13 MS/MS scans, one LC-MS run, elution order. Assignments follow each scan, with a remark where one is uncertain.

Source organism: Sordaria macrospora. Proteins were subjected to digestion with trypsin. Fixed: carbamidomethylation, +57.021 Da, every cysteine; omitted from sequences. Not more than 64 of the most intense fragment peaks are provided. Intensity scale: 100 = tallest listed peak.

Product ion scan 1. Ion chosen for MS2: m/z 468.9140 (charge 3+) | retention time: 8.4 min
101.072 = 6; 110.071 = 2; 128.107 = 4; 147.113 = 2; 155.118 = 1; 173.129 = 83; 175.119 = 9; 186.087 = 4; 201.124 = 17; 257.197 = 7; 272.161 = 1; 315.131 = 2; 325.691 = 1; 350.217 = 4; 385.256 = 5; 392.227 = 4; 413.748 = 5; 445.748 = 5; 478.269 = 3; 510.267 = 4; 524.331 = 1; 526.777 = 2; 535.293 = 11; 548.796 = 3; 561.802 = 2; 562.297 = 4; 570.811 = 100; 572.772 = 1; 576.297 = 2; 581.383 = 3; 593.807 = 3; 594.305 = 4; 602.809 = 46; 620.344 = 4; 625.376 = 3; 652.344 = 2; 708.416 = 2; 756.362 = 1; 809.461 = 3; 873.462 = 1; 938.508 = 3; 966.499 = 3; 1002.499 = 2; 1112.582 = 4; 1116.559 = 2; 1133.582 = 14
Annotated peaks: 570.811 y(10)-CH4SO^2 | 173.129 a(2) | 602.809 y(10)^2 | 201.124 b(2) | 1133.582 y(9) | 175.119 y(1) | 385.256 y(3) | 445.748 y(7)^2 | 413.748 y(7)-CH4SO^2 | 620.344 y(11)-CH4SO^2 | 186.087 int(AN) | 510.267 y(8)^2 | 594.305 y(10)-H2O^2 13C | 478.269 y(8)-CH4SO^2 | 625.376 y(5)-NH3 | 593.807 y(10)-H2O^2 | 652.344 y(11)^2 | 1002.499 y(8)-NH3 | 315.131 int(ANE) | 272.161 b(3) | 524.331 y(4)-NH3 | 873.462 y(7)-NH3
Suggested sequence: TVANETM[Oxidation]TRPIR
Match probability: 0.99
Modifications: oxidation on M7
Calculated monoisotopic mass: 1403.7191 Da
Precursor error: +0.8 ppm
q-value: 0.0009
Order not shown by the fragments: T6-R9, P10-I11

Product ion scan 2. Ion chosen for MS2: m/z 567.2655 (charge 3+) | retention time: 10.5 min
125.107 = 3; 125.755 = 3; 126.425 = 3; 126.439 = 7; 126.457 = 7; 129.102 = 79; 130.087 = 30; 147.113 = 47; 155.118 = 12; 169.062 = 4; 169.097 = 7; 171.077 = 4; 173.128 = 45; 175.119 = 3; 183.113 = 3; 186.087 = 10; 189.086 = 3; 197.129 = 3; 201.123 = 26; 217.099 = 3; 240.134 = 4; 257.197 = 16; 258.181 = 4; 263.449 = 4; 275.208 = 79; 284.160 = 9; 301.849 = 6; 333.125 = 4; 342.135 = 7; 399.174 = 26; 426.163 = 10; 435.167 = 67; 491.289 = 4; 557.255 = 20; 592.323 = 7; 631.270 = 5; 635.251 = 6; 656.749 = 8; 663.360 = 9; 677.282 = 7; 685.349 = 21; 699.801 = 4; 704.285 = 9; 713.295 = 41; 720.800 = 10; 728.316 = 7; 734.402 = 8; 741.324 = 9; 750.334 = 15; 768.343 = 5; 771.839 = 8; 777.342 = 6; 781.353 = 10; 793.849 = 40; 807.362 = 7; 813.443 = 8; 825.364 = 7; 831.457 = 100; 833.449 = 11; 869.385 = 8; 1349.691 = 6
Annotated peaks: 831.457 y(8) | 129.102 y(1)-H2O | 275.208 y(2) | 147.113 y(1) | 173.128 a(2) | 793.849 y(16)^2 | 130.087 y(1)-NH3 | 201.123 b(2) | 557.255 int(PAATTD) | 257.197 y(2)-H2O | 750.334 y(15)^2 | 186.087 int(AN) | 741.324 y(15)-H2O^2 | 284.160 b(3)-H2O | 663.360 y(6) | 813.443 y(8)-H2O | 734.402 y(7) | 592.323 y(5) | 169.097 int(PA) | 777.342 b(16)^2 | 768.343 b(16)-H2O^2 | 171.077 int(ST-H2O) | 699.801 y(14)^2 | 491.289 y(4) | 258.181 y(2)-NH3 | 240.134 int(PAA) | 189.086 int(ST) | 183.113 b(2)-H2O
Suggested sequence: LSTSAANADPAATTDKK with a calcium ion in place of two protons (+37.947 Da); the site is not settled
Match probability: 0.90

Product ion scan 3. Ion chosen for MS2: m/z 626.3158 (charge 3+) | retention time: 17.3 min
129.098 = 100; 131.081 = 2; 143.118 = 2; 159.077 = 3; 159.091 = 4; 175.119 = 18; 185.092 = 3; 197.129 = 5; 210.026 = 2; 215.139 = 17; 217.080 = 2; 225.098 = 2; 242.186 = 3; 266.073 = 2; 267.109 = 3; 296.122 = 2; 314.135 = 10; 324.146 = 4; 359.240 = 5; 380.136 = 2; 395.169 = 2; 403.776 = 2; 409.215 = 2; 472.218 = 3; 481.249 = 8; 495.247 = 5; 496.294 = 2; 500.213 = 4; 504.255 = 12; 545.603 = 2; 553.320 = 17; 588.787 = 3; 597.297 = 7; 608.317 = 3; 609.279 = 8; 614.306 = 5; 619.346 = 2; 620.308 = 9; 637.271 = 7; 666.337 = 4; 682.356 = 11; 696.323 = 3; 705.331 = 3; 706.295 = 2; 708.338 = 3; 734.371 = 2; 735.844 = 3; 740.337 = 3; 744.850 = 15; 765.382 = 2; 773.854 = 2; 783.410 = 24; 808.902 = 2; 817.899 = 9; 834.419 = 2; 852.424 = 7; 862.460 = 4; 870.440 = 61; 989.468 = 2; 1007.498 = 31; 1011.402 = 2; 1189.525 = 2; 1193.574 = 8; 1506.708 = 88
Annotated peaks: 1506.708 y(13) | 870.440 b(7) | 1007.498 b(8) | 783.410 y(7) | 175.119 y(1) | 215.139 a(2) | 553.320 y(5) | 744.850 y(13)-H2O^2 | 504.255 b(8)^2 | 682.356 y(6) | 314.135 int(PSE) | 817.899 y(14)^2 | 620.308 parent-H2O^3 | 1193.574 y(10) | 637.271 int(PSEWH) | 597.297 y(10)^2 | 852.424 b(7)-H2O | 495.247 b(8)-H2O^2 | 359.240 y(3) | 324.146 int(WH) | 159.091 Imm-W | 500.213 int(PSEW) | 666.337 b(6)-H2O | 696.323 y(12)-H2O^2 | 185.092 int(PS) | 242.186 int(LK) | 705.331 y(12)^2 | 588.787 y(10)-NH3^2 | 989.468 b(8)-H2O | 808.902 y(14)-H2O^2 | 225.098 int(HS) | 496.294 y(4) | 296.122 int(PSE-H2O) | 545.603 y(14)^3 | 217.080 int(SE) | 395.169 int(EGHA)
Suggested sequence: ELKPSEWHSTEGHALR
Match probability: 0.99
Modifications: none
Calculated monoisotopic mass: 1875.9228 Da
Precursor error: +1.5 ppm
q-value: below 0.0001
Order not shown by the fragments: E1-L2, S5-E6, A14-L15

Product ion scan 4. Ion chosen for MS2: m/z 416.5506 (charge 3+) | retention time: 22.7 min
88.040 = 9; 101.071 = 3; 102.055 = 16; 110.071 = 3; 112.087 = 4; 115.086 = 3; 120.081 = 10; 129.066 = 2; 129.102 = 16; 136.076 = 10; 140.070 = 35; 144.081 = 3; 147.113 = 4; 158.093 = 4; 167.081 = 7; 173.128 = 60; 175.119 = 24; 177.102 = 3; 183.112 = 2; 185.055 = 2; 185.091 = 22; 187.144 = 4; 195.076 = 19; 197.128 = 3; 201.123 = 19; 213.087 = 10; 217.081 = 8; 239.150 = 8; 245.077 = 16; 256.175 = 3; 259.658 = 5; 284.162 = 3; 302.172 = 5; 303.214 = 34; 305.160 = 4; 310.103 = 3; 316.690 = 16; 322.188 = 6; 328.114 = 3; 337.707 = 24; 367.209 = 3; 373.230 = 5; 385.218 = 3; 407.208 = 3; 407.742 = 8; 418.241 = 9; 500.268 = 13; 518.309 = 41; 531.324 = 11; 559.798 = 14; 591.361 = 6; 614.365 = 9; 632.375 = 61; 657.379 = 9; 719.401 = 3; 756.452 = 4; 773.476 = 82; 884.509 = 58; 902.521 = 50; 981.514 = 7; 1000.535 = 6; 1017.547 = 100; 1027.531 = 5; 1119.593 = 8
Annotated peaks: 1017.547 y(8) | 773.476 y(6) | 884.509 y(7)-H2O | 902.521 y(7) | 518.309 y(4) | 337.707 y(5)^2 | 175.119 y(1) | 102.055 a(1) | 245.077 int(DE) | 559.798 y(9)^2 | 500.268 y(8)-H2O^2 | 120.081 Imm-F | 213.087 b(2)-H2O | 88.040 Imm-D | 657.379 y(5)-NH3 | 217.081 int(TD) | 322.188 y(2) | 259.658 y(4)^2 | 756.452 y(6)-NH3 | 112.087 Imm-R-NH3 | 305.160 y(2)-NH3 | 158.093 y(1)-NH3 | 256.175 int(VR) | 385.218 int(EVR) | 328.114 b(3)-H2O | 197.128 int(PV) | 367.209 int(EVR-H2O)
Suggested sequence: ETDEVRPVFR
Match probability: 0.99
Modifications: none
Calculated monoisotopic mass: 1246.6306 Da
Precursor error: -0.5 ppm
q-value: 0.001
Order not shown by the fragments: P7-V8

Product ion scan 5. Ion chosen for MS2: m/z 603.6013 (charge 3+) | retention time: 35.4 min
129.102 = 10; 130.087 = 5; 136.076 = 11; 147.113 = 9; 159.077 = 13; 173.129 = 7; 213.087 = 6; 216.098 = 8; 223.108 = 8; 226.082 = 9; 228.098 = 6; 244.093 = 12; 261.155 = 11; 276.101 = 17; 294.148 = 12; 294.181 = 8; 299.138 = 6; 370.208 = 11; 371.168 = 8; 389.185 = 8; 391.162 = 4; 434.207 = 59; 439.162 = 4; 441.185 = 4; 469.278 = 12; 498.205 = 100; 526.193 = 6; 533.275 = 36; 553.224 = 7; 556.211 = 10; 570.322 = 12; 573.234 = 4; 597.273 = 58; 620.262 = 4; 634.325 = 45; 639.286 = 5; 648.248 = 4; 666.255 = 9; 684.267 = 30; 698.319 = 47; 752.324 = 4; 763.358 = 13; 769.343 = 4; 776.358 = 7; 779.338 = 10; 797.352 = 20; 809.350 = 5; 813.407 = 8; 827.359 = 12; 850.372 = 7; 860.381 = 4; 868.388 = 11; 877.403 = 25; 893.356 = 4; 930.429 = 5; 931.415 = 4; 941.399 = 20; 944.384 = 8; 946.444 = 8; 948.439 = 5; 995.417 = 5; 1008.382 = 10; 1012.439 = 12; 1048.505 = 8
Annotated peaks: 498.205 y(4) | 597.273 y(5) | 698.319 y(6) | 684.267 b(6) | 941.399 y(8) | 797.352 b(7) | 276.101 int(M[Oxidation]Q) | 159.077 b(2) | 244.093 int(NE) | 827.359 y(7) | 1012.439 y(9) | 136.076 Imm-Y | 868.388 b(8) | 129.102 y(1)-H2O | 556.211 b(5) | 779.338 b(7)-H2O | 147.113 y(1) | 666.255 b(6)-H2O | 226.082 int(NE-H2O) | 216.098 int(NE-CO) | 389.185 int(M[Oxidation]QL) | 850.372 b(8)-H2O | 228.098 b(3)-H2O | 299.138 y(5)^2 | 526.193 int(SYM[Oxidation]Q) | 130.087 y(1)-NH3 | 995.417 y(9)-NH3 | 809.350 y(7)-H2O | 391.162 b(4)-H2O | 441.185 y(3) | 860.381 y(15)-H2O^2 | 439.162 int(YM[Oxidation]Q)
Suggested sequence: ASSYM[Oxidation]QLANETVGMM[Dioxidation]K
Match probability: 0.50
Not ruled out: ASSYM[Oxidation]QLANETVGM[Dioxidation]MK, 0.35
The fragments leave the site open.

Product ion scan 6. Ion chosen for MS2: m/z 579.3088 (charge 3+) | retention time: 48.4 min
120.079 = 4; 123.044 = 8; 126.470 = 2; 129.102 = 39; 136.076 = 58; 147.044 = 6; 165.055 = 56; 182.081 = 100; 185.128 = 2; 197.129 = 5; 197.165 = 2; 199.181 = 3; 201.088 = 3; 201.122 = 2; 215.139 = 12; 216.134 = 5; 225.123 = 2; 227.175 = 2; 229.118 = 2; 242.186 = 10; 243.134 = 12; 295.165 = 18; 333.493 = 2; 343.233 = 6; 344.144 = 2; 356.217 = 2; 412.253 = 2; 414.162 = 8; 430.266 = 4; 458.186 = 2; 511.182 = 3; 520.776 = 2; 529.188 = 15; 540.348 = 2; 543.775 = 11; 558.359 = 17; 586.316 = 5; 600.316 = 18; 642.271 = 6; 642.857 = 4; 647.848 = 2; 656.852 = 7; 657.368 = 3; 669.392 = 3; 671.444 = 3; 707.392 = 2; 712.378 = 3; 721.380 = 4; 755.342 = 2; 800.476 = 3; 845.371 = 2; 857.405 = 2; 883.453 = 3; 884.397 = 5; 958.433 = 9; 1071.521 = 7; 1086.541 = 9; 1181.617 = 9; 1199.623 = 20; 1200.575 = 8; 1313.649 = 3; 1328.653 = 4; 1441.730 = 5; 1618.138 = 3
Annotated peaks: 182.081 y(1) | 136.076 Imm-Y | 1199.623 b(11) | 295.165 y(2) | 600.316 b(11)^2 | 558.359 b(5) | 529.188 int(PSNDD) | 243.134 int(LE) | 215.139 int(LT) | 543.775 b(10)^2 | 242.186 b(2) | 1181.617 b(11)-H2O | 1086.541 b(10) | 414.162 int(PSND) | 656.852 b(12)^2 | 343.233 b(3) | 642.271 int(PSNDDL) | 216.134 int(SK) | 197.129 int(LT-H2O) | 721.380 b(13)^2 | 430.266 b(4) | 712.378 b(13)-H2O^2 | 199.181 int(LL-CO) | 344.144 int(DDL) | 540.348 b(5)-H2O | 356.217 int(LLE) | 225.123 int(LE-H2O) | 227.175 int(LL) | 647.848 b(12)-H2O^2 | 201.122 int(DL-CO) | 229.118 int(DL) | 458.186 int(NDDL) | 412.253 b(4)-H2O
Suggested sequence: KLTSKPSNDDLLEIY
Match probability: 0.99
Modifications: none
Calculated monoisotopic mass: 1734.9040 Da
Precursor error: +0.3 ppm
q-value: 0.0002
Order not shown by the fragments: K1-L2, P6-D10

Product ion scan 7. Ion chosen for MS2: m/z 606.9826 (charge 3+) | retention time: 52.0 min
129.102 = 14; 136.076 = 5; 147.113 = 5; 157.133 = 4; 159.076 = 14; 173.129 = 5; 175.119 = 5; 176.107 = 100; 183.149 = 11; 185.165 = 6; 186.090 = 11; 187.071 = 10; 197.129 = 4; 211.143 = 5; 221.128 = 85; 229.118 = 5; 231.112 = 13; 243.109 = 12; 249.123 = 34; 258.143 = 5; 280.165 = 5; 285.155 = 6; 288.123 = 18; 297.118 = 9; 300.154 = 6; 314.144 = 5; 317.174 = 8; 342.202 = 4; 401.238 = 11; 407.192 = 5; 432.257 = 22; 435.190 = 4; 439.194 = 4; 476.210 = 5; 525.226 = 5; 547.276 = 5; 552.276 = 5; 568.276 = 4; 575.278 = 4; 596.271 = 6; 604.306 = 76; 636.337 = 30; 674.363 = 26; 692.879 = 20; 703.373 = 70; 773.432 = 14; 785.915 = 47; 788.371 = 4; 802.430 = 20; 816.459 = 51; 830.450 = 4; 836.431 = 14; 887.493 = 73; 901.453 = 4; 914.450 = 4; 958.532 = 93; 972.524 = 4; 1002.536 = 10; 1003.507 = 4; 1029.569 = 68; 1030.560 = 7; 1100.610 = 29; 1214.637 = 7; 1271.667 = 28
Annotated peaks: 958.532 y(9) | 221.128 a(2) | 604.306 y(5) | 887.493 y(8) | 703.373 y(6) | 1029.569 y(10) | 816.459 y(7) | 785.915 y(16)^2 | 249.123 b(2) | 636.337 y(13)^2 | 1100.610 y(11) | 1271.667 y(13) | 432.257 y(3) | 692.879 y(14)^2 | 159.076 int(TG) | 836.431 y(17)^2 | 129.102 y(1)-H2O | 231.112 b(2)-H2O | 243.109 int(GNA) | 187.071 int(GQ[Deamidated]) | 1214.637 y(12) | 300.154 int(GQ[Deamidated]L) | 285.155 int(LGN) | 147.113 y(1) | 547.276 y(4) | 314.144 int(GNAA) | 407.192 a(4) | 258.143 y(2)-H2O | 435.190 b(4) | 914.450 b(10)-H2O
Suggested sequence: FTGQ[Deamidated]LGNAAAALVGDREK
Match probability: 0.98
Modifications: deamidation on Q4
Calculated monoisotopic mass: 1817.9272 Da
Precursor error: -0.7 ppm
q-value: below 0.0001
Order not shown by the fragments: G3-Q4, R16-E17

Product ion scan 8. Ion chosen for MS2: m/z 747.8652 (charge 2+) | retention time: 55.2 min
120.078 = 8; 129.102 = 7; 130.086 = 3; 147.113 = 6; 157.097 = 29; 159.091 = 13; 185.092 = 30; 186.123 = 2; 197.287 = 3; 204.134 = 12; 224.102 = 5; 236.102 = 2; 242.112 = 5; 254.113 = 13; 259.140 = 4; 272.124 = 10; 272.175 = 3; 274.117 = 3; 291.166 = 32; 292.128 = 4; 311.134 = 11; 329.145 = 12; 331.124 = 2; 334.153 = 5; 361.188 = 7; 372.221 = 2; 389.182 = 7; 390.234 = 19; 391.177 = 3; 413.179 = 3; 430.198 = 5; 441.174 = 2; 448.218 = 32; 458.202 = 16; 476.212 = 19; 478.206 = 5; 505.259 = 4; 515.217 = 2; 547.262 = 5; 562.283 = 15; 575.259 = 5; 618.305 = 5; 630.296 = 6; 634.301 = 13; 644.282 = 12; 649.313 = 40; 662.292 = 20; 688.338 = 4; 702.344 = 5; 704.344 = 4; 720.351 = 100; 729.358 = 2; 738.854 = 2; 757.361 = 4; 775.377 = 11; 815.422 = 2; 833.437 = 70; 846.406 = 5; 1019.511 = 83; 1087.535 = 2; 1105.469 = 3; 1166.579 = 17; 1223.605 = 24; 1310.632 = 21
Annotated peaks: 720.351 y(8) | 1019.511 y(10) | 833.437 y(9) | 649.313 y(7) | 448.218 a(5) | 291.166 y(3) | 185.092 b(2) | 157.097 a(2) | 1223.605 y(12) | 1310.632 y(13) | 662.292 b(6) | 476.212 b(5) | 390.234 y(4) | 1166.579 y(11) | 458.202 b(5)-H2O | 562.283 y(6) | 159.091 Imm-W | 254.113 b(3)-H2O | 634.301 a(6) | 644.282 b(6)-H2O | 329.145 b(4) | 204.134 y(2) | 775.377 b(7) | 311.134 b(4)-H2O | 272.124 b(3) | 120.078 Imm-F | 129.102 y(1)-H2O | 389.182 int(PSGF) | 147.113 y(1) | 846.406 b(8) | 702.344 y(8)-H2O | 224.102 int(PSG-H2O) | 242.112 int(PSG) | 478.206 int(SGFW) | 334.153 int(FW) | 575.259 int(PSGFW) | 505.259 y(5) | 757.361 b(7)-H2O | 292.128 int(SGF) | 704.344 y(14)^2 | 130.086 y(1)-NH3 | 274.117 int(SGF-H2O) | 391.177 int(GFW) | 372.221 y(4)-H2O | 331.124 int(ASGD) | 738.854 parent-H2O^2 | 815.422 y(9)-H2O | 186.123 y(2)-H2O
Suggested sequence: SPSGFWIASGDVSGK
Match probability: 0.99
Modifications: none
Calculated monoisotopic mass: 1493.7151 Da
Precursor error: +0.5 ppm
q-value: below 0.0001
Order not shown by the fragments: none

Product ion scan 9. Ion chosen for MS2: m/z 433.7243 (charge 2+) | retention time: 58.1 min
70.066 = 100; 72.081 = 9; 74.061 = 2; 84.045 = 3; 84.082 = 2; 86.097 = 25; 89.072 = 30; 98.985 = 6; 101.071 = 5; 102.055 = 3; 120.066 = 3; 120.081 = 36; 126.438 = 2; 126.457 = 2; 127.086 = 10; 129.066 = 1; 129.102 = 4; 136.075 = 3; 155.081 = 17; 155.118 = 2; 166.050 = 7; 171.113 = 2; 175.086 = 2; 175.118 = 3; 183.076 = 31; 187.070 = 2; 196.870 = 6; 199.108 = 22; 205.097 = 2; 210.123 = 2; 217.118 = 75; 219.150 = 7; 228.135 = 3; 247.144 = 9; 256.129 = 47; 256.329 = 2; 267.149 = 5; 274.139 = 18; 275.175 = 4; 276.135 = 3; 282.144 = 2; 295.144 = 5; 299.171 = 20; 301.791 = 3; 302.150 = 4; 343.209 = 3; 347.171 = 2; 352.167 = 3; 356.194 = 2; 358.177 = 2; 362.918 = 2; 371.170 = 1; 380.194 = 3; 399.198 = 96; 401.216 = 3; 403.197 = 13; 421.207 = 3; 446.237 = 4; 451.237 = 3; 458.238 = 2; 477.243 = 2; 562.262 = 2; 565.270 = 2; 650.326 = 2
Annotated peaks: 70.066 Imm-P | 217.118 y(2) | 256.129 y(3)-H2O | 120.081 Imm-F | 183.076 b(2)-NH3 | 199.108 y(2)-H2O | 299.171 b(3) | 274.139 y(3) | 155.081 int(GP) | 403.197 y(4)-H2O | 127.086 int(GP-CO) | 72.081 Imm-V | 247.144 int(VF) | 219.150 int(VF-CO) | 295.144 int(FF) | 267.149 int(FF-CO) | 101.071 Imm-Q | 302.150 int(FGP) | 446.237 b(4) | 84.045 Imm-Q-NH3 | 421.207 y(4) | 120.066 y(1) | 102.055 y(1)-H2O | 352.167 int(FFG) | 228.135 int(QV) | 650.326 b(6) | 74.061 Imm-T | 205.097 int(FG) | 282.144 b(3)-NH3
Suggested sequence: AQVFFGPT
Match probability: 0.98
Modifications: none
Calculated monoisotopic mass: 865.4334 Da
Precursor error: +0.7 ppm
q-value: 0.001
Order not shown by the fragments: A1-V3

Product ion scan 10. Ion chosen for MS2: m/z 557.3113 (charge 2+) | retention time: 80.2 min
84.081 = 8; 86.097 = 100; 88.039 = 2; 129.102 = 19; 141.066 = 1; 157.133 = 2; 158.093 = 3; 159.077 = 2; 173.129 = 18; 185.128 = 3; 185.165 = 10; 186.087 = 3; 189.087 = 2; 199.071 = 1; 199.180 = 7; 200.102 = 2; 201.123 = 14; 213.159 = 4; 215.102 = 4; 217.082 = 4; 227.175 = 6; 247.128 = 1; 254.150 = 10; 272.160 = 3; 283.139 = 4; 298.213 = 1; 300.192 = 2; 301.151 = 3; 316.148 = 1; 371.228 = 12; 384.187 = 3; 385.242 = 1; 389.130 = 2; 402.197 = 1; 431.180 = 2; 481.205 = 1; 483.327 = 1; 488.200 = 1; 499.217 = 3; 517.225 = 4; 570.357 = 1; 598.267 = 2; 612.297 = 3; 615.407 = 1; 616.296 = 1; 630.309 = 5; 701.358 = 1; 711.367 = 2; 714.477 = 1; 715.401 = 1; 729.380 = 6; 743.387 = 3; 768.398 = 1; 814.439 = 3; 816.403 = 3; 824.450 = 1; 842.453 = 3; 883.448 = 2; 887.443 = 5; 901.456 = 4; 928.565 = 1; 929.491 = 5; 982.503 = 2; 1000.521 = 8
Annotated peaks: 86.097 Imm-L/I | 129.102 y(1)-H2O | 173.129 int(SL-CO) | 201.123 int(SL) | 371.228 int(ASLV) | 185.165 int(LV-CO) | 254.150 int(LAS-H2O) | 1000.521 y(10) | 84.081 Imm-K-NH3 | 199.180 a(2) | 729.380 y(7) | 227.175 b(2) | 887.443 y(9) | 213.159 int(LV) | 283.139 y(3)-H2O | 517.225 y(5) | 217.082 int(DT) | 215.102 int(VD) | 272.160 int(LAS) | 185.128 int(LA) | 499.217 y(5)-H2O | 301.151 y(3) | 384.187 y(4)-H2O | 816.403 y(8) | 157.133 int(LA-CO) | 300.192 int(SLV) | 189.087 int(DT-CO) | 88.039 Imm-D | 711.367 y(7)-H2O | 982.503 y(10)-H2O | 159.077 int(AS) | 298.213 b(3) | 616.296 y(6) | 385.242 b(4) | 316.148 int(VDT) | 402.197 y(4) | 199.071 int(TD[Dehydrated]) | 141.066 int(AS-H2O)
Suggested sequence: ILASLVDTD[Dehydrated]GK
Match probability: 0.85
Not ruled out: other, 0.15
Modifications: dehydration on D9
Calculated monoisotopic mass: 1112.6077 Da
Precursor error: +0.3 ppm
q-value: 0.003
Order not shown by the fragments: D9-K11

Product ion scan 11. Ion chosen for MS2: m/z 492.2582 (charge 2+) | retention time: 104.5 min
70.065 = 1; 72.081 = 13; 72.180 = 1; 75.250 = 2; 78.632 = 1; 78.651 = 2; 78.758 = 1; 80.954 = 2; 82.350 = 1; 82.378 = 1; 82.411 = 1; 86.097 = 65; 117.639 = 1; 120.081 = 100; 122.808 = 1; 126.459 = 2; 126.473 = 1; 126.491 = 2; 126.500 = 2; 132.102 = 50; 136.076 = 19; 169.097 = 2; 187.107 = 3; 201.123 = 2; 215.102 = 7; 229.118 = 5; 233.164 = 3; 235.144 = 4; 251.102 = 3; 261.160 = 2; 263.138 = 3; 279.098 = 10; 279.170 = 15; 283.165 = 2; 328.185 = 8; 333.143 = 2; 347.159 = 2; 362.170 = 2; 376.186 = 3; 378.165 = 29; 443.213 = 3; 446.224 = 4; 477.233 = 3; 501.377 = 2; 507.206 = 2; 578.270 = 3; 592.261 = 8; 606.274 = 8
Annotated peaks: 120.081 Imm-F | 86.097 Imm-L/I | 132.102 y(1) | 378.165 b(3) | 136.076 Imm-Y | 279.170 y(2) | 72.081 Imm-V | 279.098 int(DY) | 592.261 b(5) | 328.185 int(VDL) | 215.102 b(2) | 229.118 int(DL) | 235.144 int(YV-CO) | 251.102 int(DY-CO) | 263.138 int(YV) | 187.107 a(2) | 376.186 int(DLF) | 477.233 b(4) | 201.123 int(DL-CO) | 261.160 y(2)-H2O
Suggested sequence: VDYVDLFL
Match probability: 0.98
Modifications: none
Calculated monoisotopic mass: 982.5011 Da
Precursor error: +0.7 ppm
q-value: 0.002
Order not shown by the fragments: V1-D2

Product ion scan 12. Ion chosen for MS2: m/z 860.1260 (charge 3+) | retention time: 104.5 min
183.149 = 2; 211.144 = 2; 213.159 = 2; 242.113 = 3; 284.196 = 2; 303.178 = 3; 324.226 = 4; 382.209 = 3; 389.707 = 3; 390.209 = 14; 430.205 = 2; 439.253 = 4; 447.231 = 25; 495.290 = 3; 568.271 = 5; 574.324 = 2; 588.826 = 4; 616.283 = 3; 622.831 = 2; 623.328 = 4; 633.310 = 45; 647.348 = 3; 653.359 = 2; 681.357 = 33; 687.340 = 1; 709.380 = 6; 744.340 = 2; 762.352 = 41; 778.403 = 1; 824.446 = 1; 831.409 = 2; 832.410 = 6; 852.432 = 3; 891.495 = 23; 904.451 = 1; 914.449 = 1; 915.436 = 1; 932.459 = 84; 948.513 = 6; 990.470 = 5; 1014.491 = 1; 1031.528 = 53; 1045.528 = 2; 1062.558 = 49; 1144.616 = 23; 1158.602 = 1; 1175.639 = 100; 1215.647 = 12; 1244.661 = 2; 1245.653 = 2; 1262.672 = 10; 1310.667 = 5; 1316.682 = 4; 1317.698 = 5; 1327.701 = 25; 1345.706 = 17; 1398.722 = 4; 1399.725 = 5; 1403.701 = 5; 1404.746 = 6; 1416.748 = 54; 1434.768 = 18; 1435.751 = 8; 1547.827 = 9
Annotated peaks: 1175.639 b(12) | 932.459 y(8) | 1416.748 b(15)-H2O | 1031.528 y(9) | 1062.558 b(11) | 633.310 y(5) | 762.352 y(6) | 681.357 b(7) | 447.231 y(4) | 1144.616 y(10) | 891.495 b(9) | 1434.768 b(15) | 1345.706 b(14)-H2O | 390.209 y(3) | 1215.647 y(11) | 1262.672 b(13) | 1547.827 b(16) | 948.513 b(10) | 568.271 int(PLN[Deamidated]GGQ) | 439.253 b(4) | 324.226 b(3) | 382.209 int(PLGN) | 303.178 y(2) | 616.283 y(5)-NH3 | 495.290 int(PLGNL) | 211.144 b(2) | 183.149 a(2) | 430.205 y(4)-NH3 | 213.159 int(LV) | 744.340 y(6)-H2O | 1245.653 b(13)-NH3 | 1244.661 b(13)-H2O | 1045.528 b(11)-NH3 | 653.359 a(7) | 284.196 int(ALV) | 778.403 b(8) | 914.449 y(8)-H2O | 915.436 y(8)-NH3 | 1014.491 y(9)-NH3
Suggested sequence: LPLN[Deamidated]GGQPLGNLSTALVAVEWGSQR
Match probability: 0.95
Modifications: deamidation on N4
Calculated monoisotopic mass: 2577.3551 Da
Precursor error: +0.4 ppm
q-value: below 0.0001
Order not shown by the fragments: L1-P2, G5-Q7, A18-V19, Q24-R25

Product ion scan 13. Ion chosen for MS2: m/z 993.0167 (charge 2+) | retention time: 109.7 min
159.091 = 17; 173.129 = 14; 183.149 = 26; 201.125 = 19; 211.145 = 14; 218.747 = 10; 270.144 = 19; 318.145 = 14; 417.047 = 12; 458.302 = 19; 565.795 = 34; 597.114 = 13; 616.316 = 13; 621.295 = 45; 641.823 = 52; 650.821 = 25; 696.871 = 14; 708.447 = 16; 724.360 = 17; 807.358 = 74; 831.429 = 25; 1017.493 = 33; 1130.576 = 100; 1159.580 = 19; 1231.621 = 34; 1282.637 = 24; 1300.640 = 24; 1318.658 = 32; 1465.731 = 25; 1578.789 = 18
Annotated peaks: 1130.576 b(11) | 807.358 b(8) | 621.295 int(PGTHDL) | 565.795 b(11)^2 | 1231.621 b(12) | 1017.493 b(10) | 1318.658 b(13) | 183.149 int(LP-CO) | 1465.731 b(14) | 650.821 b(13)-H2O^2 | 1300.640 b(13)-H2O | 1578.789 b(15) | 724.360 b(14)-H2O^2 | 211.145 int(LP) | 616.316 b(12)^2
Suggested sequence: GEPGTHDLPLLTSFLSSIT
Match probability: 0.90
Modifications: none
Calculated monoisotopic mass: 1984.0153 Da
Precursor error: +1.8 ppm
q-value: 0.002
Order not shown by the fragments: G1-L8, P9-L10, S16-T19